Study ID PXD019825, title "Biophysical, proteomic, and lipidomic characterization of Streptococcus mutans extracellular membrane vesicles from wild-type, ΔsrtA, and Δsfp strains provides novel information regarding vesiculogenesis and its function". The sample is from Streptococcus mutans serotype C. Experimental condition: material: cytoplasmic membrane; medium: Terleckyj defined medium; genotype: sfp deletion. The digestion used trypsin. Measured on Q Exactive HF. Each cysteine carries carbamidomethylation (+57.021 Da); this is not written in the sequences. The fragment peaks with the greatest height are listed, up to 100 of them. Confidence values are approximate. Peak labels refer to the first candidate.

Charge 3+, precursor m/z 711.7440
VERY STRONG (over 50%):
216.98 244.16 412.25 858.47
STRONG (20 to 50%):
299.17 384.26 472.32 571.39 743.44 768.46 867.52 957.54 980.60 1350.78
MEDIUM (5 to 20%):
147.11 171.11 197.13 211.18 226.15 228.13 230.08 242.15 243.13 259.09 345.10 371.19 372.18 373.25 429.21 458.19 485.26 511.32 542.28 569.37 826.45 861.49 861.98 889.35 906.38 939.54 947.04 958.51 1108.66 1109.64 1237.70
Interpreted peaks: [(147.11, "y1"), (171.11, "int. GI"), (197.13, "int. VP"), (226.15, "y2-H2O"), (228.13, "int. GIG"), (242.15, "b3"), (243.13, "int. IE"), (244.16, "y2"), (259.09, "int. EE"), (299.17, "b4"), (371.19, "int. LEQ"), (412.25, "b5"), (511.32, "y5"), (768.46, "y7"), (861.49, "b16^2+"), (867.52, "y8"), (980.60, "y9"), (1108.66, "y10"), (1237.70, "y11"), (1350.78, "y12")]
Hits:
1) AGIGIEEILEQIVEKVPAPK | confident, 99%
Mods: none
Chemical formula: C97H165N23O30
Error: +0.4 ppm
Matched intensity: 50%
Looks chimeric with: VFNSEEEAIEAVLNDDIVDGDVVVVR/4 at m/z 712.11, with y3 373.25, y4 472.32, y5 571.39, y7 743.44, b8 906.38, y9 957.54